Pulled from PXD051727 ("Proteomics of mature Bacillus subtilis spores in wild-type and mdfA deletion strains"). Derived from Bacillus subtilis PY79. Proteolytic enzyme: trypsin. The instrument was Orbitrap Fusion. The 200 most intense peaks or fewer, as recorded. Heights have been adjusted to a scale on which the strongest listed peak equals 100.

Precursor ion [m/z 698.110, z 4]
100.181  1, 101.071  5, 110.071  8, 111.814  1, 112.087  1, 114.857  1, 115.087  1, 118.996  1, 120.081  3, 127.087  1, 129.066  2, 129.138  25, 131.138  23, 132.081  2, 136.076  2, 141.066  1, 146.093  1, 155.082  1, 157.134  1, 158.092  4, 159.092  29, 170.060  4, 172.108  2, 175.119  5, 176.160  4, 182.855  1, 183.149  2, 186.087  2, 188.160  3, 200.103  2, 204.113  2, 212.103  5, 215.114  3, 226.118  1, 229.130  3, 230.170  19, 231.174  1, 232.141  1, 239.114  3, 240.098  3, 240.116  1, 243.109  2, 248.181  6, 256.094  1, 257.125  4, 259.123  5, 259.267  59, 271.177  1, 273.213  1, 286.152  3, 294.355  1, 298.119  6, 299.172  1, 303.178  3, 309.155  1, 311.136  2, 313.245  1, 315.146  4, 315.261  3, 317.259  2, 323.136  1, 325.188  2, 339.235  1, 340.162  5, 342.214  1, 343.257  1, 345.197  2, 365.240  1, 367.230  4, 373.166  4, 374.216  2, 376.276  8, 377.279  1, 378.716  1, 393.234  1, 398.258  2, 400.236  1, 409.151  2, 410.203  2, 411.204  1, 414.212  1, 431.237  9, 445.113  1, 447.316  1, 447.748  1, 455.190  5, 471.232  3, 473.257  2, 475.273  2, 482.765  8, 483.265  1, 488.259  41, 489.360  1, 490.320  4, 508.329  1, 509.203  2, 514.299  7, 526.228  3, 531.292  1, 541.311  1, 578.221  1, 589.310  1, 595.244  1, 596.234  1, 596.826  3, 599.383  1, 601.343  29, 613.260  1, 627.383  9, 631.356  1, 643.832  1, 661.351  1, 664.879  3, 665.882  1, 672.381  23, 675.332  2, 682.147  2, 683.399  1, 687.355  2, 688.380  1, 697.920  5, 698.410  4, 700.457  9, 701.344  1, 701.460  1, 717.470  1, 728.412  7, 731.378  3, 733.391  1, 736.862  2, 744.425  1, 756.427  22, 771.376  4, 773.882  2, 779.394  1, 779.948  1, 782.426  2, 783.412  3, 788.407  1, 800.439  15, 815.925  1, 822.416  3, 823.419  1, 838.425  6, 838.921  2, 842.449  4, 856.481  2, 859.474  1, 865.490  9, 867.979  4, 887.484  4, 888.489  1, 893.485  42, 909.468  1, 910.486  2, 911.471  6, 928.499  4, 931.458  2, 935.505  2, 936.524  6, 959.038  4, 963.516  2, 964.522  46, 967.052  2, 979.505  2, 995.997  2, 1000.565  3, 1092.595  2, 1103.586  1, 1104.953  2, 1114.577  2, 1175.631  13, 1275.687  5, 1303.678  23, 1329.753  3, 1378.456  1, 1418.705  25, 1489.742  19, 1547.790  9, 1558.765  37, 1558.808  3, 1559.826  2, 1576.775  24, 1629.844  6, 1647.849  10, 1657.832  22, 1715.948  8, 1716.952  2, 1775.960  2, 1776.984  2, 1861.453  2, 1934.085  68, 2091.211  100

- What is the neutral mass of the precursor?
  2788.411 Da. Working: subtract the proton mass 1.00728 from the m/z, then multiply by 4.

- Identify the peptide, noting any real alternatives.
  {"[TMT6plex]-HFLEHAPNQN[Deamidated]ASVWQQALGGAAGR": "strong, 90%"}

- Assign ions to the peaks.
    101.071 imm Q
  110.071 imm H
  112.087 imm R-NH3
  120.081 imm F
  129.066 internal GA
  129.138 reporter ion
  131.138 reporter ion
  158.092 y(1)-NH3
  159.092 imm W
  172.108 internal QA-CO
  175.119 y(1)
  186.087 internal GGA
  200.103 internal QA
  212.103 internal PN
  215.114 y(2)-NH3
  229.130 internal QQ-CO
  230.170 tag ion
  231.174 tag ion isotope
  232.141 y(2)
  243.109 internal NQ
  257.125 internal QQ
  286.152 y(3)-NH3
  299.172 internal ALGG
  303.178 y(3)
  315.146 internal WQ
  339.235 a(1)
  340.162 internal PNQ
  367.230 b(1)
  374.216 y(4)
  378.716 b(4)++
  414.212 y(5)-NH3
  431.237 y(5)
  455.190 internal PNQN[Deamidated]
  471.232 y(6)-NH3
  482.765 b(6)++
  483.265 b(6)++ isotope
  488.259 y(6)
  514.299 b(2)
  526.228 internal PNQN[Deamidated]A
  531.292 b(7)++
  599.383 a(3)
  601.343 y(7)
  613.260 internal PNQN[Deamidated]AS
  627.383 b(3)
  643.832 b(9)-NH3++
  672.381 y(8)
  701.344 b(10)-NH3++
  736.862 b(11)-NH3++
  756.427 b(4)
  783.412 y(9)-NH3
  800.439 y(9)
  838.425 b(13)++
  838.921 b(13)++ isotope
  865.490 a(5)
  893.485 b(5)
  911.471 y(10)-NH3
  928.499 y(10)
  931.458 b(14)++
  936.524 a(6)
  964.522 b(6)
  1114.577 y(11)
  1275.687 a(9)
  1303.678 b(9)
  1418.705 b(10)
  1489.742 b(11)
  1558.765 b(12)-H2O
  1576.775 b(12)
  1657.832 b(13)-H2O

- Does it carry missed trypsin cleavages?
  There are none.

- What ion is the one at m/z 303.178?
  Ion y(3) is the peak at m/z 303.178: the last 3 residues (AGR), charge 1+.